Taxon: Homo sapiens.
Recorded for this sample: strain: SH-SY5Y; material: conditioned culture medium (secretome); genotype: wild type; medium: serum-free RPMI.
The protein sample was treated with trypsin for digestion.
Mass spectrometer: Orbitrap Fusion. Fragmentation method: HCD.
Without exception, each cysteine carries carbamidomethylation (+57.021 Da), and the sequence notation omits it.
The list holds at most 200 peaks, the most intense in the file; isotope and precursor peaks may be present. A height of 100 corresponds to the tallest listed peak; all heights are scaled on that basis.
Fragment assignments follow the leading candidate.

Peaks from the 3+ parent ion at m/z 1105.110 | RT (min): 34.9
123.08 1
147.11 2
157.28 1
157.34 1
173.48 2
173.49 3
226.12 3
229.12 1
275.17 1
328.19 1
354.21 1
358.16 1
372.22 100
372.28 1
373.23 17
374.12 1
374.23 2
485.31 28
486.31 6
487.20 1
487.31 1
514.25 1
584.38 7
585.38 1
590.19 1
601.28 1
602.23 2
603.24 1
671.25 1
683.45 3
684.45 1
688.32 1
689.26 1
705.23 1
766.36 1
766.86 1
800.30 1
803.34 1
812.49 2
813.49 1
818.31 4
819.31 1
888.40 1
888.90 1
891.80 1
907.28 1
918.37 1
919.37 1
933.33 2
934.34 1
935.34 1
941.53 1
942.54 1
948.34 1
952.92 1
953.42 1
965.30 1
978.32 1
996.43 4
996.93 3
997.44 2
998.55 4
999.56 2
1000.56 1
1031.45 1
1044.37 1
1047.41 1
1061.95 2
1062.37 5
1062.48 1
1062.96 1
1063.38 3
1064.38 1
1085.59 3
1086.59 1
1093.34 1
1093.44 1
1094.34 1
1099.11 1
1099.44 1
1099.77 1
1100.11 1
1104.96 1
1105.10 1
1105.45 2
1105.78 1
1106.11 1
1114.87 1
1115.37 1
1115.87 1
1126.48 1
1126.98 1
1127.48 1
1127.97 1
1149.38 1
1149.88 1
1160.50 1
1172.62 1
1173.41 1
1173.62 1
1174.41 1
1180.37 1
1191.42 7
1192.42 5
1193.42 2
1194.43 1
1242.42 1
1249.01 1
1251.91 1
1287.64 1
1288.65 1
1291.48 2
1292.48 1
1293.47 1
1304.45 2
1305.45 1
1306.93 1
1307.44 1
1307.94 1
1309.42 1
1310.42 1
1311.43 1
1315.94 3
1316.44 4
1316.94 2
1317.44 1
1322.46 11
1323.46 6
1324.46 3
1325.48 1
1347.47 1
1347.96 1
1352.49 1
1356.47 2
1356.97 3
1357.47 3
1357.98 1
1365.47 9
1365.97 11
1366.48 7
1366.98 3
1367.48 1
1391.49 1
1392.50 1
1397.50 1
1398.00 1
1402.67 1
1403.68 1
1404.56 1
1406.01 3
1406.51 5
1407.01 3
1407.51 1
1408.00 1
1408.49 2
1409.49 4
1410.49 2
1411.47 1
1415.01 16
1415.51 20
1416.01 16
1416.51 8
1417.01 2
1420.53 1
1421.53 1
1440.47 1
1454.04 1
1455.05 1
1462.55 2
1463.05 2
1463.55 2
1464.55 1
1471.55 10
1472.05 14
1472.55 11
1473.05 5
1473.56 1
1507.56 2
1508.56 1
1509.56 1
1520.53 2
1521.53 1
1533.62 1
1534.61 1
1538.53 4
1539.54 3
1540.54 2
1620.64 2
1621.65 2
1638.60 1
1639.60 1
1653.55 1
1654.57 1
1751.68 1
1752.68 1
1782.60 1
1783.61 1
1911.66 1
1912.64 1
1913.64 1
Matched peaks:
  147.11 y1
  275.17 y2
  372.22 y3
  485.31 y4
  584.38 y5
  683.45 y6
  812.49 y7
  941.53 y8
  998.55 y9
  1085.59 y10
  1172.62 y11
  1287.64 y12
  1402.67 y13
  766.36 y14++
  888.40 y16++
  952.92 y17++
  996.43 y18++
  1061.95 y19++
  1126.48 y20++
  229.12 b2
  358.16 b3
  487.20 b4
  602.23 b5
  689.26 b6
  818.31 b7
  933.33 b8
  1062.37 b9
  1191.42 b10
  1322.46 b11
  1409.49 b12
  1538.53 b13
  1653.55 b14
  1782.60 b15
  1911.66 b16
  354.21 y3-H2O
  671.25 b6-H2O
  800.30 b7-H2O
  1044.37 b9-H2O
  1173.41 b10-H2O
  1304.45 b11-H2O
  1391.49 b12-H2O
  1520.53 b13-H2O
  1099.11 parent-H2O+++
  1099.44 parent-NH3+++
  1105.10 parent+++
  226.12 internal PQ
  328.19 internal EVV
  374.12 internal EED
  373.23 y3 M+1
  374.23 y3 M+2
  486.31 y4 M+1
  487.31 y4 M+2
  585.38 y5 M+1
  603.24 b5 M+1
  684.45 y6 M+1
  766.86 y14++ M+1
  813.49 y7 M+1
  819.31 b7 M+1
  888.90 y16++ M+1
  934.34 b8 M+1
  935.34 b8 M+2
  942.54 y8 M+1
  953.42 y17++ M+1
  996.93 y18++ M+1
  997.44 y18++ M+2
  999.56 y9 M+1
  1000.56 y9 M+2
  1063.38 b9 M+1
  1064.38 b9 M+2
  1086.59 y10 M+1
  1099.77 parent-NH3+++ M+1
  1100.11 parent-NH3+++ M+2
  1126.98 y20++ M+1
  1127.48 y20++ M+2
  1127.97 y20++ M+3
  1173.62 y11 M+1
  1174.41 b10-H2O M+1
  1192.42 b10 M+1
  1193.42 b10 M+2
  1194.43 b10 M+3
  1288.65 y12 M+1
  1305.45 b11-H2O M+1
  1323.46 b11 M+1
  1324.46 b11 M+2
  1325.48 b11 M+3
  1392.50 b12-H2O M+1
  1403.68 y13 M+1
  1410.49 b12 M+1
  1521.53 b13-H2O M+1
  1539.54 b13 M+1
  1540.54 b13 M+2
  1654.57 b14 M+1
  1783.61 b15 M+1
  1912.64 b16 M+1
  1913.64 b16 M+2
Peptide candidates: {"EVEEDSEDEEMSEDEEDDSSGEEVVIPQK": "99%"}
PTMs: none
Molecular formula: C131H201N31O67S
Theoretical neutral mass: 3312.2995 Da
Matched intensity: 56%
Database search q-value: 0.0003
From protein: Nucleolin (NCL, P19338)
Protein positions: 23-51
Taxon: Homo sapiens
Measured neutral mass: 3312.308 Da
Order not fixed by the main ion series: E1-V2